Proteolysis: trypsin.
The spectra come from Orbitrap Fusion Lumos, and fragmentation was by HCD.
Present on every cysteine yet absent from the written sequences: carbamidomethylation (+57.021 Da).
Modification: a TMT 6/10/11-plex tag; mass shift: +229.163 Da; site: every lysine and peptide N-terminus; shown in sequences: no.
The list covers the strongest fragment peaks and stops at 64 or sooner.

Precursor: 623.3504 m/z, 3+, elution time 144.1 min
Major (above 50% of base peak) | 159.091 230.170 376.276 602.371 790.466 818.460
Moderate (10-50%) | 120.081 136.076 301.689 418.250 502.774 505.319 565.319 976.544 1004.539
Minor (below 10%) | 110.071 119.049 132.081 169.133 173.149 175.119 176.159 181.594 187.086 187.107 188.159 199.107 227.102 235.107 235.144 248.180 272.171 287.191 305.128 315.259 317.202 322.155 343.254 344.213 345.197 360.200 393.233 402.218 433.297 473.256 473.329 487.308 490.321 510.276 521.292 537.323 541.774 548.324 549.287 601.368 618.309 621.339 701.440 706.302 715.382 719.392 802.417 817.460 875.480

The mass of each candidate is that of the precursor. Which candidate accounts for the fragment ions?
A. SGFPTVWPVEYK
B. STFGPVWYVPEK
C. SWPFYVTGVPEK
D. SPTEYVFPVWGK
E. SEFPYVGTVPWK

Chosen: B (STFGPVWYVPEK). Tally of matched b and y ions: 6 for A, 11 for B, 6 for C, 3 for D and 2 for E.

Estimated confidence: 0.99
Ion assignments: 376.276 y1; 505.319 y2; 602.371 y3; 301.689 y3^2; 701.440 y4; 317.202 b1; 418.250 b2; 565.319 b3; 719.392 b5; 818.460 b6; 1004.539 b7; 487.308 y2-H2O; 537.323 a3; 790.466 a6; 976.544 a7; 199.107 internal-PE-CO; 227.102 internal-PE; 120.081 F immonium; 136.076 Y immonium; 159.091 W immonium; 230.170 whole tag